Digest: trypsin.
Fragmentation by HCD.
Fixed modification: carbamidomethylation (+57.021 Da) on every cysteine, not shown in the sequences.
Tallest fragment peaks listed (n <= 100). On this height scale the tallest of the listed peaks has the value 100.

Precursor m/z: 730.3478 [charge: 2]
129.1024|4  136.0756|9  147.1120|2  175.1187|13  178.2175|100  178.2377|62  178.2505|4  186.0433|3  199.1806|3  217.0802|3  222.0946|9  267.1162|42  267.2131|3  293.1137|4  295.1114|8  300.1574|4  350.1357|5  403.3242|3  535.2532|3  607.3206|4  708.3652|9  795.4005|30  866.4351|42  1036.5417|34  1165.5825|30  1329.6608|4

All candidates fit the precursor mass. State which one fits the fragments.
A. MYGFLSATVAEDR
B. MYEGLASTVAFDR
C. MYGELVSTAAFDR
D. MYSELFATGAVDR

B, MYEGLASTVAFDR. For the b and y ions, the match counts are 3 for A, 8 for B, 4 for C and 3 for D.

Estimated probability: 0.99
Marked peaks:
- Imm-Y, 136.0756
- y1, 175.1187
- a2, 267.1162
- int. YE, 293.1137
- b2, 295.1114
- int. EGL, 300.1574
- int. YEG, 350.1357
- y5, 607.3206
- y6, 708.3652
- y7, 795.4005
- y8, 866.4351
- y10, 1036.5417
- y11, 1165.5825